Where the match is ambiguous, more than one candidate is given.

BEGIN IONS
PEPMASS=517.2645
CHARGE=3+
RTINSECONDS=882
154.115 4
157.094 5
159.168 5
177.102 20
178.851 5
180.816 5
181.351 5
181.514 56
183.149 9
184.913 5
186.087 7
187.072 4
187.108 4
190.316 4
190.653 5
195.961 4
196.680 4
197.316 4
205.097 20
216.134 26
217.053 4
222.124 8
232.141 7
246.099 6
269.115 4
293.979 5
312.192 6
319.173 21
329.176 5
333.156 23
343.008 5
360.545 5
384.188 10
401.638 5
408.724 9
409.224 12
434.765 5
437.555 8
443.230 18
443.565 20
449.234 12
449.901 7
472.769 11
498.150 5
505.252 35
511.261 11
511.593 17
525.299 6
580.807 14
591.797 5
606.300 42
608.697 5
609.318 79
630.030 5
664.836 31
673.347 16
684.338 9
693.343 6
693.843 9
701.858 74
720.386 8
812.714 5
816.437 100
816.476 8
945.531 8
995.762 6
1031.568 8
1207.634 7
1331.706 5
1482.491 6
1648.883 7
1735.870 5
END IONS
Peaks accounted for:
232.141,y2+
319.173,y3+
505.252,y4+
606.300,y5+
816.437,y7+
408.724,y7++
472.769,y8++
1031.568,y9+
580.807,y10++
609.318,y11++
673.347,y12++
449.234,y12+++
701.858,y13++
205.097,b2+
333.156,b3+
664.836,y12-NH3++
693.343,y13-NH3++
177.102,a2+
511.261,precursor-H2O+++
511.593,precursor-NH3+++
186.087,internal-GQ
187.072,internal-GE
216.134,internal-SK
312.192,internal-PIT
693.843,y13-NH3++ isotope
Candidates: {"FGQGESKPITWSGR": "very high"}
Mods: none | Mass error: +2.0 ppm | Intensity explained: 63% | Backbone bonds with an ion: 11 of 13 | Protein's organism: Chlamydomonas reinhardtii | Neutral mass: 1548.772 Da | Residues whose order the peaks leave open: P8-I9, G13-R14

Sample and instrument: Source organism: Chlamydomonas reinhardtii. Sample conditions: strain: CC-4422 (dhc1b-3, mt+); genotype: dhc1b-3 temperature-sensitive dynein-2 heavy chain mutant; material: cilia; treatment: 34 °C for 10 hours, in situ DSSO cross-linking; medium: Tris-acetate-phosphate (TAP); extract: DSSO cross-linked peptides, size exclusion chromatography fraction; fraction: SEC A2. Digestion protease: trypsin. The instrument used was Orbitrap Eclipse.